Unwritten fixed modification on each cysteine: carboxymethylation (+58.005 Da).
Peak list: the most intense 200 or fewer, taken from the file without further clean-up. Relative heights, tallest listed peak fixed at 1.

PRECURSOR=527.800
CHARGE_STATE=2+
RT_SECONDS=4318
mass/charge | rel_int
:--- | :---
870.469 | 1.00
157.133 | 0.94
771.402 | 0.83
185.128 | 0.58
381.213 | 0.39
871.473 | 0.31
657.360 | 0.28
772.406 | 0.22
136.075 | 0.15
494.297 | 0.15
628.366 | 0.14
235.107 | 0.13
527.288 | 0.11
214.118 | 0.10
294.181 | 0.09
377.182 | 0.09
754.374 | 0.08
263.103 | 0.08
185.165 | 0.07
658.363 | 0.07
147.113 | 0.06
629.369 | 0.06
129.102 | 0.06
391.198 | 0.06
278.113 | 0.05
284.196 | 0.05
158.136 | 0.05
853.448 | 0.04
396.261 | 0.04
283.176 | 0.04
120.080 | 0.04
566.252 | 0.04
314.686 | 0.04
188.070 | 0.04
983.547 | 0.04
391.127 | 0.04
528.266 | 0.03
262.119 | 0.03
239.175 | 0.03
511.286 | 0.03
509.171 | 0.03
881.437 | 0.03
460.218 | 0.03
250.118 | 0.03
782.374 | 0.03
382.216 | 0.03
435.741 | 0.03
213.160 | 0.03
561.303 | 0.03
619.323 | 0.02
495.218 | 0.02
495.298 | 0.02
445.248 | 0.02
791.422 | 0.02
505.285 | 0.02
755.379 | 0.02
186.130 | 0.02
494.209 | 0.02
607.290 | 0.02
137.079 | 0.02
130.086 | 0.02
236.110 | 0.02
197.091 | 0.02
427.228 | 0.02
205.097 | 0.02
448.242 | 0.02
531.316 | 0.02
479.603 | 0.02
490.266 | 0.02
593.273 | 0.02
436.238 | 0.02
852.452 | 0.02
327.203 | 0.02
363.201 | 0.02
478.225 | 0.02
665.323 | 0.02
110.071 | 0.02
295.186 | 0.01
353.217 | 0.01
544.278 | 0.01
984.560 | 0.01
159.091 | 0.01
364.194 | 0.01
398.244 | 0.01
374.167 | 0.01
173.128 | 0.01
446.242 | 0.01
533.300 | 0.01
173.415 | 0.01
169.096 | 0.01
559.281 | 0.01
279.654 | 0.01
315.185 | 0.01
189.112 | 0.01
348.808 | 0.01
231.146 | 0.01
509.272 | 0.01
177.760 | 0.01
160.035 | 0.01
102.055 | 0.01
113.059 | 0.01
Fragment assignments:
mz,ion
147.113,y1
294.181,y2
381.213,y3
494.297,y4
657.360,y5
771.402,y6
870.469,y7
435.741,y7++
983.547,y8
185.128,b2
284.196,b3
398.244,b4
561.303,b5
129.102,y1-H2O
130.086,y1-NH3
363.201,y3-H2O
754.374,y6-NH3
853.448,y7-NH3
427.228,y7-NH3++
544.278,b5-NH3
157.133,a2
185.165,LV-CO internal
213.160,LV internal
214.118,VN internal
235.107,SF internal
250.118,NY-CO internal
278.113,NY internal
327.203,LVN internal
377.182,VNY internal
391.198,NYI internal
478.225,NYIS internal
490.266,LVNY internal
120.080,F immonium
136.075,Y immonium
137.079,Y immonium isotope
158.136,a2 isotope
186.130,b2 isotope
236.110,SF internal isotope
295.186,y2 isotope
382.216,y3 isotope
495.298,y4 isotope
658.363,y5 isotope
755.379,y6-NH3 isotope
772.406,y6 isotope
871.473,y7 isotope
Call: ALVNYISFK
Conf.: almost certain
Monoisotopic mass: 1053.5859 Da | Bond coverage: 8 of 8 | Organism: Bos taurus | Specificity: one end was not made by the enzyme

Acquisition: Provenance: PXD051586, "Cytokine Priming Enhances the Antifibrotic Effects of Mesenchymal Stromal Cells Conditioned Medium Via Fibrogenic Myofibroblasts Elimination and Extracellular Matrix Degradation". The sample derives from Homo sapiens. Experimental condition: strain: adipose-derived mesenchymal stromal cells; material: conditioned medium; treatment: none (resting); extract: proteins retained on 3 kDa filter. Protease used: trypsin. Source instrument: Orbitrap Fusion.